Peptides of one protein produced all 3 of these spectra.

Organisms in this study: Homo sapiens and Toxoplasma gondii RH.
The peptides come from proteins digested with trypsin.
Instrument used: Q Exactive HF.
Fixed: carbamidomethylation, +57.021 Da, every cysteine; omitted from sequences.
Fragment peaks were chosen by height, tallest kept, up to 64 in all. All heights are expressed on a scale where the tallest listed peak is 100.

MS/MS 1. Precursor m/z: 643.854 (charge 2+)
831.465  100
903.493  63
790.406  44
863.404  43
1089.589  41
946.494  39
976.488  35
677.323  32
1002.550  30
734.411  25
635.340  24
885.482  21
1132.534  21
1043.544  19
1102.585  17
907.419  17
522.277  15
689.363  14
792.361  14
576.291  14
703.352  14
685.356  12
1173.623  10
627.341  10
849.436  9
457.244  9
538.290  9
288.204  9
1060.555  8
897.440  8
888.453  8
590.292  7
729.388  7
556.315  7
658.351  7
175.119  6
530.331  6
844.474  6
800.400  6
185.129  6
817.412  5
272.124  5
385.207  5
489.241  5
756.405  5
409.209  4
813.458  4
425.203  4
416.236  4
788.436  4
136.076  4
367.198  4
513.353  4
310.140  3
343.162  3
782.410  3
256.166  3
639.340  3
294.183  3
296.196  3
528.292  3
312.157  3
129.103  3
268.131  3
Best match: IAAEAPPVYVEK (99%)
Peak labels:
mz,ion
538.29,y4
734.41,y6
831.47,y7
416.24,y7++
1102.59,y10
1173.62,y11
185.13,b2
256.17,b3
385.21,b4
129.10,y1-H2O
813.46,y7-H2O
885.48,y8-NH3
367.20,b4-H2O
635.34,precursor-NH3++
272.12,int(AAE)
294.18,int(PPV)
343.16,int(AAEA)
457.24,int(PPVY)
556.32,int(PPVYV)
685.36,int(PPVYVE)
136.08,imm. Y

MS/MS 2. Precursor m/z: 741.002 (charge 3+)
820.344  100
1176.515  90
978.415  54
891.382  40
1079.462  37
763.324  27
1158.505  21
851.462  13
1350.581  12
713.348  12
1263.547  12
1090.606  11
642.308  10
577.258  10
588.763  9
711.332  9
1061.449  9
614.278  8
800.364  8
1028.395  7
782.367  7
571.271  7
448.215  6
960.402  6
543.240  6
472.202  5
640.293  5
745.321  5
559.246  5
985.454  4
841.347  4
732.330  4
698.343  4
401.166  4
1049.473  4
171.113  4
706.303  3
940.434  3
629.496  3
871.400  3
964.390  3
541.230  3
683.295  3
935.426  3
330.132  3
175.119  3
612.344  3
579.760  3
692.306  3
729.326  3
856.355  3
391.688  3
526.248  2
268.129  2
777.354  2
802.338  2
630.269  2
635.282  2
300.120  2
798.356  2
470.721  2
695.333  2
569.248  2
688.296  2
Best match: VAAEEAAASASSPTSAGGEETGDR (99%)
Peak labels:
mz,ion
175.12,y1
448.22,y4
577.26,y5
706.30,y6
763.32,y7
820.34,y8
891.38,y9
978.42,y10
1079.46,y11
1176.52,y12
588.76,y12++
1263.55,y13
1350.58,y14
171.11,b2
571.27,b6
642.31,b7
713.35,b8
559.25,y5-H2O
688.30,y6-H2O
802.34,y8-H2O
960.40,y10-H2O
1158.51,y12-H2O
579.76,y12-H2O++
695.33,b8-H2O
782.37,b9-H2O
940.43,b11-H2O
330.13,int(AEE)
401.17,int(AAEE)

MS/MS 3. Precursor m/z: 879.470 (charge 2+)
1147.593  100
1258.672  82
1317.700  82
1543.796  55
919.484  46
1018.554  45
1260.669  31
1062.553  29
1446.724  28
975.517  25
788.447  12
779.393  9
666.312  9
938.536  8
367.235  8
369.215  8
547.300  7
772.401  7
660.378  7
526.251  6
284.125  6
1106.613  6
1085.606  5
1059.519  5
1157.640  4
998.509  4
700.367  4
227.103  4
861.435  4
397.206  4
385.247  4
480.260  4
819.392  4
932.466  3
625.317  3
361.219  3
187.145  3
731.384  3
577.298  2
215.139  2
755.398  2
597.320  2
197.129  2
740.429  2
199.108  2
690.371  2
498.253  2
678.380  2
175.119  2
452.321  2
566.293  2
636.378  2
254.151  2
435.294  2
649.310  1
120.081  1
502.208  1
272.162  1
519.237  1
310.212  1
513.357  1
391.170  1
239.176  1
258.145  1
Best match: TLPEGIEVMQLWSVR (99%)
Peak labels:
mz,ion
175.12,y1
361.22,y3
547.30,y4
660.38,y5
788.45,y6
919.48,y7
1018.55,y8
1147.59,y9
1260.67,y10
1317.70,y11
1446.72,y12
1543.80,y13
772.40,y13++
215.14,b2
498.25,b5
197.13,b2-H2O
187.15,a2
199.11,int(PE-CO)
227.10,int(PE)
284.13,int(PEG)
397.21,int(LPEG)
526.25,int(PEGIE)
625.32,int(PEGIEV)
Probably co-isolated: GLLTLPVSPVLFQDEK (2+), giving b4 385.25, y4 519.24, y5 666.31, y6 779.39, y8 975.52, y9 1062.55, y11 1258.67

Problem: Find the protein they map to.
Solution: Eukaryotic translation initiation factor 2D,related (BN1205_009290, B9QHY8, Toxoplasma gondii).

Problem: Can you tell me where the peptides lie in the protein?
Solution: TLPEGIEVMQLWSVR (161-175), IAAEAPPVYVEK (384-395), VAAEEAAASASSPTSAGGEETGDR (470-493).

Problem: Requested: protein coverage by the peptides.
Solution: The peptides include 51 of the 748 residues of the protein (7%).